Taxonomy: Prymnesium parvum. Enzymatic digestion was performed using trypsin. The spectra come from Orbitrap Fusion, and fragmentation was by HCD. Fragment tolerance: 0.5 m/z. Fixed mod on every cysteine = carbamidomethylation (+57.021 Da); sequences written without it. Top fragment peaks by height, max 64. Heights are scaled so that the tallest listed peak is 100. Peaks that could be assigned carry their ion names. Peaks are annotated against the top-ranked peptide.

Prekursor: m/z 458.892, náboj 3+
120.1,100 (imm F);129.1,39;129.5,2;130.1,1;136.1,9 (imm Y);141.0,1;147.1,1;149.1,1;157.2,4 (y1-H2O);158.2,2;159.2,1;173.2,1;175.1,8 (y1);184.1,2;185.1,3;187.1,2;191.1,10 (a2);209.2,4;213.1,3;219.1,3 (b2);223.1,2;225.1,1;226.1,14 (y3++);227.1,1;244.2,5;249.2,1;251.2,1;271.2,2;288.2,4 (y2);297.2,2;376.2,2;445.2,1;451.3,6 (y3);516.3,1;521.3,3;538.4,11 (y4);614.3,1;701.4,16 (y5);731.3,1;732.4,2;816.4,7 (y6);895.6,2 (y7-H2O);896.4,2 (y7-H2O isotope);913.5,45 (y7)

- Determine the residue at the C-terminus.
  Arginine (R).

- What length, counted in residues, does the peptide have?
  11 residues.

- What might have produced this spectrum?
  FADKPDYSYLR
How sure: firm, 99%
Alternative assignments: -

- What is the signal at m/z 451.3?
  The peak at m/z 451.3 is y3: the last 3 residues (YLR), charge 1+.

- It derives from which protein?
  non-specific serine/threonine protein kinase (AB1Y20_011094, A0AB34ILM8), residues 263 to 273.